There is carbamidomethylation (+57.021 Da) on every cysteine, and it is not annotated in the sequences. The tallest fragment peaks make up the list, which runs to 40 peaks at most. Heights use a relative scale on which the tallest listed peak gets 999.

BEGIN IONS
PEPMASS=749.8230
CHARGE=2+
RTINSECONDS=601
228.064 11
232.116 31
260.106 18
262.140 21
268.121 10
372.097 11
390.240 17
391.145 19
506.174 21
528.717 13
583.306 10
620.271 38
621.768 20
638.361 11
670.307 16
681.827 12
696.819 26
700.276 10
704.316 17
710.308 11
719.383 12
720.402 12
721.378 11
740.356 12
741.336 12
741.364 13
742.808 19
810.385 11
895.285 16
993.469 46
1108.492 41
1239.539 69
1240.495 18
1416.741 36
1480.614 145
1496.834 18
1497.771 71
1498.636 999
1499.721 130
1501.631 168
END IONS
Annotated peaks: 260.106 b2, 262.140 y2, 390.240 y3, 391.145 b3, 506.174 b4, 620.271 y10^2+, 719.383 y6, 895.285 b7, 993.469 y8, 1108.492 y9, 1239.539 y10, 1498.636 precursor
Hits:
  CVMDCNDTIKDK (prob. 90%)
Elemental formula: C58H99N17O23S3
Monoisotopic mass: 1497.6262 Da
Observed mass: 1497.631 Da

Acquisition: Proteolysis was carried out with trypsin. Acquisition instrument: timsTOF Pro.